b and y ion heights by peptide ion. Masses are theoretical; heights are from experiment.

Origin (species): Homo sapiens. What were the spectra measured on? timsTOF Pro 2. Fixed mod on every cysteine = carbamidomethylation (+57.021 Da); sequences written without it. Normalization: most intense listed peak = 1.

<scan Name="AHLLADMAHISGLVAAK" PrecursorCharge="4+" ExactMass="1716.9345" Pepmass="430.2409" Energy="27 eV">
<mzs>209.103 289.187 322.187 388.255 435.271 480.740 501.340 506.309 537.282 580.798 606.824 609.308 645.393 665.850 752.376 823.413 960.472</mzs>
<intensities>0.667 0.752 0.682 1.000 0.449 0.864 0.631 0.631 0.732 0.490 0.525 0.752 0.273 0.646 0.465 0.318 0.242</intensities>
<assignment>"b(2)" "y(3)" "b(3)" "y(4)" "b(4)" "b(9)++" "y(5)" "b(5)" "b(10)++" "b(11)++" "y(12)++" "b(12)++" "y(7)" "b(13)++" "b(7)" "b(8)" "b(9)"</assignment>
</scan>

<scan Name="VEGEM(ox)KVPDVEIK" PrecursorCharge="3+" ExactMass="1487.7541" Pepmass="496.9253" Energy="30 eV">
<mzs>229.118 260.197 286.140 350.697 389.239 395.194 415.182 488.308 501.234 537.797 562.218 603.335 615.290 630.829 690.313 695.350 700.388 789.381 799.456 927.551 1001.461</mzs>
<intensities>0.377 0.270 0.190 0.369 0.266 0.113 0.241 0.216 0.189 0.033 0.174 0.154 0.232 0.250 0.308 0.200 1.000 0.274 0.240 0.128 0.135</intensities>
<assignment>"b(2)" "y(2)" "b(3)" "y(6)++" "y(3)" "b(7)++" "b(4)" "y(4)" "b(9)++" "y(9)++" "b(5)" "y(5)" "b(11)++" "y(11)++" "b(6)" "y(12)++" "y(6)" "b(7)" "y(7)" "y(8)" "b(9)"</assignment>
</scan>

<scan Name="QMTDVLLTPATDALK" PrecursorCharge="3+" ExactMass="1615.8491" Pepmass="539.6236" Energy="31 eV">
<mzs>260.197 331.234 358.203 476.181 571.345 575.249 618.346 688.333 715.398 816.446 929.530</mzs>
<intensities>0.466 0.498 0.630 0.587 0.331 1.000 0.434 0.498 0.744 0.263 0.523</intensities>
<assignment>"y(2)" "y(3)" "y(7)++" "b(4)" "y(11)++" "b(5)" "y(6)" "b(6)" "y(7)" "y(8)" "y(9)"</assignment>
</scan>

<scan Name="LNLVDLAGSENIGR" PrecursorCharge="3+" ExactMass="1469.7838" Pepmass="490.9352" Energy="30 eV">
<mzs>588.310 622.336 675.342 732.363 739.435 803.401</mzs>
<intensities>0.962 0.304 1.000 0.252 0.893 0.238</intensities>
<assignment>"y(5)" "y(12)++" "y(6)" "y(7)" "b(7)" "y(8)"</assignment>
</scan>

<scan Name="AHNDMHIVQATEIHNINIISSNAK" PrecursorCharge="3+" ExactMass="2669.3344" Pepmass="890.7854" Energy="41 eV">
<mzs>209.103 323.146 419.225 438.173 506.257 559.264 569.214 605.831 619.341 662.373 674.309 706.273 726.894 730.851 799.381 819.357 846.468 856.402 912.944 918.425 926.500 959.552 983.042 1026.508 1046.484 1051.571 1073.595 1117.092 1117.521 1210.654 1347.611</mzs>
<intensities>0.335 0.623 0.245 0.648 0.644 0.974 0.640 0.532 0.725 0.545 0.566 0.472 0.421 0.425 0.918 0.683 0.506 0.451 0.858 0.562 0.592 0.511 0.623 0.545 0.520 1.000 0.167 0.725 0.485 0.043 0.331</intensities>
<assignment>"b(2)" "b(3)" "y(4)" "b(4)" "y(5)" "b(10)++" "b(5)" "y(11)++" "y(6)" "y(12)++" "b(12)++" "b(6)" "y(13)++" "b(13)++" "b(14)++" "b(7)" "y(8)" "b(15)++" "b(16)++" "b(8)" "y(17)++" "y(9)" "y(18)++" "b(18)++" "b(9)" "y(19)++" "y(10)" "y(20)++" "b(10)" "y(11)" "b(12)"</assignment>
</scan>

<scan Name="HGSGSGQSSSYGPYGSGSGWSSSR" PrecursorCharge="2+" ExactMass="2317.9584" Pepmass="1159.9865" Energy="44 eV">
<mzs>426.173 766.348 785.317 910.401 967.423 1130.486</mzs>
<intensities>0.467 0.230 0.503 1.000 0.315 0.364</intensities>
<assignment>"b(5)" "y(7)" "b(9)" "y(9)" "y(10)" "y(11)"</assignment>
</scan>

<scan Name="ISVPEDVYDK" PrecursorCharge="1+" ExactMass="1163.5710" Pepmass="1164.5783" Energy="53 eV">
<mzs>524.271 639.298 641.314 740.383 865.394 903.446 964.462 1051.494</mzs>
<intensities>0.178 0.806 0.372 0.558 0.736 0.954 0.450 1.000</intensities>
<assignment>"y(4)" "y(5)" "b(6)" "b(7)" "y(7)" "b(8)" "y(8)" "y(9)"</assignment>
</scan>

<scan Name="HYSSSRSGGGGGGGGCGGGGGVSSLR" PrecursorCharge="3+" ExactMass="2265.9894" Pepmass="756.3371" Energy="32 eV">
<mzs>462.267 475.194 503.740 532.251 675.378 732.400 775.342 789.421 846.443 1291.581</mzs>
<intensities>0.517 0.040 0.835 1.000 0.110 0.432 0.469 0.209 0.692 0.341</intensities>
<assignment>"y(4)" "b(4)" "y(11)++" "y(12)++" "y(7)" "y(8)" "y(20)++" "y(9)" "y(10)" "y(16)"</assignment>
</scan>

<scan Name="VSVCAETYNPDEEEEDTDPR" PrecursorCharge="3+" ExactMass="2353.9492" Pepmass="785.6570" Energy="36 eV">
<mzs>272.172 286.176 387.199 446.207 488.246 495.704 517.244 560.225 603.273 646.286 666.265 723.287 732.316 747.334 804.818 861.358 910.398 919.864 990.401 1024.440 1035.397 1119.444 1128.448 1234.471 1236.520 1331.523 1365.563</mzs>
<intensities>1.000 0.155 0.456 0.510 0.295 0.625 0.292 0.487 0.430 0.544 0.593 0.301 0.347 0.310 0.556 0.347 0.347 0.192 0.221 0.249 0.344 0.287 0.155 0.284 0.212 0.324 0.278</intensities>
<assignment>"y(2)" "b(3)" "y(3)" "b(4)" "y(4)" "y(8)++" "b(5)" "y(9)++" "y(5)" "b(6)" "y(11)++" "y(12)++" "y(6)" "b(7)" "y(13)++" "y(7)" "b(8)" "y(15)++" "y(8)" "b(9)" "y(17)++" "y(9)" "y(19)++" "y(10)" "b(11)" "y(11)" "b(12)"</assignment>
</scan>

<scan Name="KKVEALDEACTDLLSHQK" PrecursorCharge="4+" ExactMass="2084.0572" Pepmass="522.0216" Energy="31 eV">
<mzs>412.230 485.308 492.772 499.262 551.271 556.345 612.346 669.429 725.430 840.457 865.407 913.499 941.505 984.536 1144.567 1172.573</mzs>
<intensities>0.516 0.329 0.578 0.387 0.498 1.000 0.443 0.356 0.567 0.235 0.325 0.287 0.232 0.104 0.443 0.266</intensities>
<assignment>"y(3)" "b(4)" "b(9)++" "y(4)" "y(9)++" "b(5)" "y(5)" "b(6)" "y(6)" "y(7)" "y(15)++" "b(8)" "y(8)" "b(9)" "b(10)" "y(10)"</assignment>
</scan>

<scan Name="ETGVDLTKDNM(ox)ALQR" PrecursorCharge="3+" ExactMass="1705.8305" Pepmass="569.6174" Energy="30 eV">
<mzs>374.692 416.262 487.299 546.777 603.319 610.777 634.334 660.832 716.346 738.877 748.377 789.401 863.404 991.499 1073.511 1092.547 1320.658</mzs>
<intensities>0.414 0.818 0.367 0.906 0.391 0.430 0.266 0.891 0.232 1.000 0.268 0.331 0.425 0.323 0.352 0.245 0.180</intensities>
<assignment>"y(6)++" "y(3)" "y(4)" "y(9)++" "y(10)++" "b(11)++" "y(5)" "y(11)++" "b(7)" "y(13)++" "y(6)" "y(14)++" "y(7)" "y(8)" "b(10)" "y(9)" "y(11)"</assignment>
</scan>

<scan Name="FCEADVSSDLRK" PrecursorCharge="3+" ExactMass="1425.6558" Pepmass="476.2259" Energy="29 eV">
<mzs>308.106 353.198 416.298 437.149 460.246 495.764 531.325 560.286 618.357 623.213 640.301 640.782 705.389 804.457 919.484 990.521</mzs>
<intensities>0.099 0.280 0.326 0.110 0.248 0.284 0.254 0.154 0.263 0.184 0.185 0.229 1.000 0.337 0.137 0.148</intensities>
<assignment>"b(2)" "y(6)++" "y(3)" "b(3)" "y(8)++" "y(9)++" "y(4)" "y(10)++" "y(5)" "b(5)" "y(11)++" "b(11)++" "y(6)" "y(7)" "y(8)" "y(9)"</assignment>
</scan>

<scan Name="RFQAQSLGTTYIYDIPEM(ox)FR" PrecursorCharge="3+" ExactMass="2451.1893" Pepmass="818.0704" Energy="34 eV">
<mzs>322.187 348.163 359.685 404.705 416.227 444.738 495.262 503.272 543.750 598.265 600.292 627.317 631.331 683.859 695.318 718.363 765.391 808.402 822.904 831.447 879.446 888.469 923.429 989.516 1086.492 1090.564 1199.577 1253.627 1362.640 1366.711</mzs>
<intensities>0.302 0.306 0.331 0.272 0.299 0.019 0.236 0.250 0.340 0.240 0.355 0.310 0.334 0.669 1.000 0.250 0.170 0.214 0.233 0.125 0.195 0.168 0.168 0.170 0.221 0.234 0.223 0.229 0.078 0.191</intensities>
<assignment>"y(2)" "y(5)++" "b(6)++" "y(6)++" "b(7)++" "b(8)++" "b(9)++" "b(4)" "y(8)++" "y(4)" "y(9)++" "b(11)++" "b(5)" "b(12)++" "y(5)" "b(6)" "b(13)++" "y(6)" "b(14)++" "b(7)" "b(15)++" "b(8)" "y(7)" "b(9)" "y(8)" "b(10)" "y(9)" "b(11)" "y(10)" "b(12)"</assignment>
</scan>

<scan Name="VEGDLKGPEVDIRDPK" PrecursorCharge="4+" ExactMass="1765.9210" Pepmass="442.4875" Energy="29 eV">
<mzs>244.166 258.150 286.140 314.692 514.251 515.294 563.299 570.283 627.346 628.378 699.367 741.402 743.405 842.473 971.516 1068.568 1125.590</mzs>
<intensities>0.856 0.514 0.751 0.969 0.374 0.553 1.000 0.171 0.448 0.895 0.436 0.354 0.743 0.288 0.557 0.311 0.774</intensities>
<assignment>"y(2)" "y(4)++" "b(3)" "y(5)++" "b(5)" "y(4)" "y(10)++" "b(11)++" "y(11)++" "y(5)" "b(7)" "y(13)++" "y(6)" "y(7)" "y(8)" "y(9)" "y(10)"</assignment>
</scan>